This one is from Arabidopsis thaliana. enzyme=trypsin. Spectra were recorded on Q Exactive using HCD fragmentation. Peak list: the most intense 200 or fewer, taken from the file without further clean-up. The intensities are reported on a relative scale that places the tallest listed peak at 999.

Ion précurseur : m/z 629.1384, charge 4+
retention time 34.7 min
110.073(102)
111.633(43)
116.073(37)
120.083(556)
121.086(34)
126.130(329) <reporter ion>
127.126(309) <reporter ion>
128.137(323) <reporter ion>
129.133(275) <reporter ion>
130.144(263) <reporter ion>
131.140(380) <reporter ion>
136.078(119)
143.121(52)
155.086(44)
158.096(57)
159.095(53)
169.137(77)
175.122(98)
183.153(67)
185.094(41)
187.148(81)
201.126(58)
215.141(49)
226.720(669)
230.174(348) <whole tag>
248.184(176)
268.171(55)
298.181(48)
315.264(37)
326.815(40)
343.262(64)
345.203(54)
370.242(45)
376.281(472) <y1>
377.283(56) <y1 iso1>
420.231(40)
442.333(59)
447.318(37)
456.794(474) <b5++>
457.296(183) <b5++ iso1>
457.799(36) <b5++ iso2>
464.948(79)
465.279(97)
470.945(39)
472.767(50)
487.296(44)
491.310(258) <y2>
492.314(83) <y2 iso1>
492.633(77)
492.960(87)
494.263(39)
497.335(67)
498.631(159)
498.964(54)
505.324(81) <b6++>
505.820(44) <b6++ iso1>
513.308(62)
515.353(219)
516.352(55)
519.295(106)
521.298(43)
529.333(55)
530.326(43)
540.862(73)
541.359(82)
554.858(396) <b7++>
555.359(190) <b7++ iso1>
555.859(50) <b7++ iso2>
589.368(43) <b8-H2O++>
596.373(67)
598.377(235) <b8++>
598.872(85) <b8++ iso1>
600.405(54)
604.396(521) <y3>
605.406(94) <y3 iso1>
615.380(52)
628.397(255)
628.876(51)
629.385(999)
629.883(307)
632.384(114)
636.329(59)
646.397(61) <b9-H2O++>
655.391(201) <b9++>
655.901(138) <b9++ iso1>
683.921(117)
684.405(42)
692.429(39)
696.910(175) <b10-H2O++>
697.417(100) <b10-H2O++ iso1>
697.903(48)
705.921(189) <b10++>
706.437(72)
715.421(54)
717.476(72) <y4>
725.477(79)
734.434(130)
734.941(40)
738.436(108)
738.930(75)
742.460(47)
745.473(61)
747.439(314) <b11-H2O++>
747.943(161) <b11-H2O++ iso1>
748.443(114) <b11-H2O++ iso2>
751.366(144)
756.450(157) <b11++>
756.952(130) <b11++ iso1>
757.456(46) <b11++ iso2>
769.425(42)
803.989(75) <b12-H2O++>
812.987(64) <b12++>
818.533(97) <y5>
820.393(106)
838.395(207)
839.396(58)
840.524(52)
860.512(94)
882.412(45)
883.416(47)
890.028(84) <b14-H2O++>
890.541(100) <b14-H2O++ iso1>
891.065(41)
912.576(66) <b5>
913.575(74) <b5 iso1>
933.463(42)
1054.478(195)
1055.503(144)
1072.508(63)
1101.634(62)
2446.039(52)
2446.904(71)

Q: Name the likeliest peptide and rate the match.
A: [TMT6plex]-K[TMT6plex]GGPNPVSNTTLATILDK[TMT6plex]
Match confidence: almost certain

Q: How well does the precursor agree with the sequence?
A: Since the calculated m/z is 629.1281, the error works out to +16.4 ppm.

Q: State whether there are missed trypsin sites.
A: Uncut after K1; total 1.

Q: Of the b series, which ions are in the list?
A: b5, b6, b7, b8, b9, b10, b11 and b12.